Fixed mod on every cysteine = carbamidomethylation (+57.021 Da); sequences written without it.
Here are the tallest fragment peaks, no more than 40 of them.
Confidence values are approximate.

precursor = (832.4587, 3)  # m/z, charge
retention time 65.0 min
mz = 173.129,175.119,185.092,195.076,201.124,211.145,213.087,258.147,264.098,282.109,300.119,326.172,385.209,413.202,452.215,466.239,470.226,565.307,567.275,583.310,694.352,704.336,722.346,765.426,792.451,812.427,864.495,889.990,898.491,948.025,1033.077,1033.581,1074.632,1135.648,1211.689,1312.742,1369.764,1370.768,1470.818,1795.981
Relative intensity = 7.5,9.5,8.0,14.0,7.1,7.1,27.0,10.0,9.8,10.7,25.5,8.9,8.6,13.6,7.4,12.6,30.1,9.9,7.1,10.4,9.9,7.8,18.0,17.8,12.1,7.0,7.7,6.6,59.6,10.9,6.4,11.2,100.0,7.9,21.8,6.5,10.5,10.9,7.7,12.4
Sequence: ETSLGLVPDLTGTHPLVSLVGYAR
Certainty: 0.99
Molecular formula: C112H183N29O35; Theoretical neutral mass: 2494.3431 Da; Precursor neutral mass: 2494.354 Da; Order taken from the database: E1-L4, G5-L6, P8-D9, P15-L16, S18-L19, G21-A23
Fragment ions: 173.129 internal SL-CO, 175.119 y1, 201.124 internal SL, 211.145 internal PL, 213.087 b2-H2O, 258.147 internal SLG, 300.119 b3-H2O, 326.172 internal PDL, 413.202 b4-H2O, 466.239 y4, 470.226 b5-H2O, 565.307 y5, 583.310 b6-H2O, 765.426 y7, 792.451 y15²⁺, 864.495 y8, 898.491 y17²⁺, 948.025 y18²⁺, 1033.077 y20²⁺, 1033.581 y20²⁺ iso1, 1074.632 y10, 1211.689 y11, 1312.742 y12, 1369.764 y13, 1370.768 y13 iso1, 1470.818 y14, 1795.981 y17

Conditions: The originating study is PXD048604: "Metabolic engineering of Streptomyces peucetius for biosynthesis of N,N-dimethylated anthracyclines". The sample was taken from Streptomyces peucetius subsp. caesius. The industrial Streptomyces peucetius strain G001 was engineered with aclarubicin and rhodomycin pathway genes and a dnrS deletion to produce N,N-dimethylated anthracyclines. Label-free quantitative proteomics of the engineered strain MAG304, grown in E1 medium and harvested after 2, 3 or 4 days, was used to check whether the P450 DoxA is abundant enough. Proteins were cut into peptides with trypsin. The peptide ions were fragmented by HCD; the mass spectrometer was Q Exactive HF.